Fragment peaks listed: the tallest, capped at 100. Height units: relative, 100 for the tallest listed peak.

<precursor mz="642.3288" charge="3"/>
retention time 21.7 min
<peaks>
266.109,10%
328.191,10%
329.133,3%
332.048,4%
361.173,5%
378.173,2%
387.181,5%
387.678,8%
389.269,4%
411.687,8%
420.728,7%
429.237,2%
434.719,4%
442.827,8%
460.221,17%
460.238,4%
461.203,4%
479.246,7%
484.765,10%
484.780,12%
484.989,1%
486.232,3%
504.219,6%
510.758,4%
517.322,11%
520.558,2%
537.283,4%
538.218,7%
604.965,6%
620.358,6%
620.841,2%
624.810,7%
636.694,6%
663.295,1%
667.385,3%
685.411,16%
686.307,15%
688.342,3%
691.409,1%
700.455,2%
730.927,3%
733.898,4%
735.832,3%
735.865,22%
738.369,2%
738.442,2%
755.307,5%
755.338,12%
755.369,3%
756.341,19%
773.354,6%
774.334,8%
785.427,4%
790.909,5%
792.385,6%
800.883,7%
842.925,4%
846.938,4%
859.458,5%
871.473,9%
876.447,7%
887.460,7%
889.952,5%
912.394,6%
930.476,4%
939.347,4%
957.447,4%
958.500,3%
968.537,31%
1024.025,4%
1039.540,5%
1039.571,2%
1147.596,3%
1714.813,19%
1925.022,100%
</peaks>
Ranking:
- RSTDPESIAPDAPRPTSK (99%)
Modified residues: none | Error: -0.2 ppm | Cleavages seen: 9 of 17 | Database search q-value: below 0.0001 | Precursor neutral mass: 1923.965 Da | Stretches of unproven order: R1-T3, P5-E6, D11-A12, P13-S17
Fragment assignments: 968.54 = y9 | 460.22 = b4 | 685.41 = y6 | 686.31 = b6 | 755.34 = b7-H2O | 484.77 = y9++ | 871.47 = y8 | 876.45 = y17-NH3++ | 479.25 = b9++ | 773.35 = b7 | 620.36 = y12++ | 1039.54 = y10 | 387.18 = b7++ | 889.95 = b17++ | 790.91 = y15++ | 537.28 = internal PDAPR | 434.72 = b8-H2O++ | 667.39 = y6-H2O | 738.37 = b14-H2O++ | 738.44 = y7-H2O | 378.17 = b7-H2O++

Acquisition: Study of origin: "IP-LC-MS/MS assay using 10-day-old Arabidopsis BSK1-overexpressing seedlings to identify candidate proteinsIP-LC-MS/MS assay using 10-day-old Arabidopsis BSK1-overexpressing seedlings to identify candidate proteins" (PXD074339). The sample was obtained from Arabidopsis thaliana. Peptides were produced with trypsin as the protease. Instrument: timsTOF Pro (fragmentation by CID).